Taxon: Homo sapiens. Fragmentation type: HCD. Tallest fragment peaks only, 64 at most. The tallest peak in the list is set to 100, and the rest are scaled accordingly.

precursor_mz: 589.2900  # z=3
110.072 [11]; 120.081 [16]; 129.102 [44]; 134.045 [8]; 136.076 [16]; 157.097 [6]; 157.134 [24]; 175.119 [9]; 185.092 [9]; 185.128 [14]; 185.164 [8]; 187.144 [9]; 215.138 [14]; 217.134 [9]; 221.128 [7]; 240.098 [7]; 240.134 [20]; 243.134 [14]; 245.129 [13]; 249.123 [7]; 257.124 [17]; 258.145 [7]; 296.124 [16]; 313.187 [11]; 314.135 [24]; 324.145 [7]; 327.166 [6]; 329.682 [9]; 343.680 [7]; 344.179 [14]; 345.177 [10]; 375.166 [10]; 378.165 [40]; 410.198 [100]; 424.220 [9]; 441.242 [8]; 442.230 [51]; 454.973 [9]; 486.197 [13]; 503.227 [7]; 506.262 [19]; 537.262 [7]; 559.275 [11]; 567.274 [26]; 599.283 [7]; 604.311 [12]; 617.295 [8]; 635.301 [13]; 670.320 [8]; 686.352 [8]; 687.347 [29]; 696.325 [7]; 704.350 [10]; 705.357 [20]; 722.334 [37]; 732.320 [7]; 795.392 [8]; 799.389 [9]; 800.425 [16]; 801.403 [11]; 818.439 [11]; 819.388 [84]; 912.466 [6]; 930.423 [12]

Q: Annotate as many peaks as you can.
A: y1 +D (134.045), y3 +PF (378.165), y4 +K (506.262), y5 +E (635.301), y6 +S (722.334), y7 +P (819.388), y7 2+ (410.198), b2 +AL (185.128), b3 +Q (313.187), b4 +Q (441.242), b5 +Y (604.311), b6 +T (705.357), b7 +L (818.439), y5-H2O (617.295), y8-H2O (930.423), b4-NH3 (424.220), b6-H2O (687.347), b7-H2O (800.425), a2 (157.134), int(PS-CO) (157.097), int(PS) (185.092), int(TL-CO) (187.144), int(TL) (215.138), int(PF-CO) (217.134), int(EK-H2O) (240.134), int(LE) (243.134), int(PF) (245.129), int(QQ) (257.124), int(EK) (258.145), int(EPS-H2O) (296.124), int(EPS) (314.135), int(SEK-H2O) (327.166), int(TLE) (344.179), int(SEK) (345.177), int(PSEK) (442.230), int(PSEKPF) (686.352), imm F (120.081), imm Y (136.076)

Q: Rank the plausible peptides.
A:
  ALQQYTLEPSEKPFD - 99%

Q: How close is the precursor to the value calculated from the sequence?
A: Referenced to the computed m/z of 589.2930, the error is -5.0 ppm.

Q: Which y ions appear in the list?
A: y1, y3, y4, y5, y6 and y7.

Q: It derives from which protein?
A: Coatomer subunit gamma-1 (COPG1, Q9Y678), residues 561 to 575.

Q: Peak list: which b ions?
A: b2, b3, b4, b5, b6 and b7.